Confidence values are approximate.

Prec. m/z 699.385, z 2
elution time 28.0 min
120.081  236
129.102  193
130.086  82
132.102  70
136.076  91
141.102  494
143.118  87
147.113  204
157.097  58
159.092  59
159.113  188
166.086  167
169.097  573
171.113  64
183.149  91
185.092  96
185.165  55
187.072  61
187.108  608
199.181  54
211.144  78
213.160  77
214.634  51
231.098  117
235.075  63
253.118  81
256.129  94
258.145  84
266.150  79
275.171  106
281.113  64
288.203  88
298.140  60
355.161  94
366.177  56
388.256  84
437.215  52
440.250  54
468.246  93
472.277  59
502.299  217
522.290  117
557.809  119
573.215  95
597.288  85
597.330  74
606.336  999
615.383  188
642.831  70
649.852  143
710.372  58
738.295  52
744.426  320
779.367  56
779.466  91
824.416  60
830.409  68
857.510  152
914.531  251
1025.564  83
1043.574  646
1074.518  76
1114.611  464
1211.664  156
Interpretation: VSPAEGIEINLQK (firm, 99%)
Theoretical neutral mass: 1396.7562 Da; Matched intensity: 71%; Backbone bonds with an ion: 12 of 12; From protein: Sec translocon accessory complex subunit YajC (yajC, A0A129BXR8); Protein positions: 84-96; Stretches of unproven order: none
Peaks accounted for: {"y1-H2O": 129.102, "y1-NH3": 130.086, "GI-CO internal": 143.118, "y1": 147.113, "SP-CO internal": 157.097, "a2": 159.113, "b2-H2O": 169.097, "GI internal": 171.113, "SP internal": 185.092, "EG internal": 187.072, "b2": 187.108, "SPA internal": 256.129, "y2-NH3": 258.145, "b3-H2O": 266.150, "y2": 275.171, "PAE internal": 298.140, "PAEG internal": 355.161, "y3": 388.256, "PAEGI internal": 468.246, "y4": 502.299, "y9++": 522.290, "y10++": 557.809, "PAEGIE internal": 597.288, "y11-H2O++": 597.330, "y11++": 606.336, "y5": 615.383, "y12++": 649.852, "y6": 744.426, "y7": 857.510, "y8": 914.531, "y9-H2O": 1025.564, "y9": 1043.574, "y10": 1114.611, "y11": 1211.664}

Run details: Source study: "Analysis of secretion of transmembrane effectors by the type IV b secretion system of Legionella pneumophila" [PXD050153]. The sample is from Legionella pneumophila. The proteins had been digested by trypsin. Instrument: Q Exactive; fragmentation: HCD.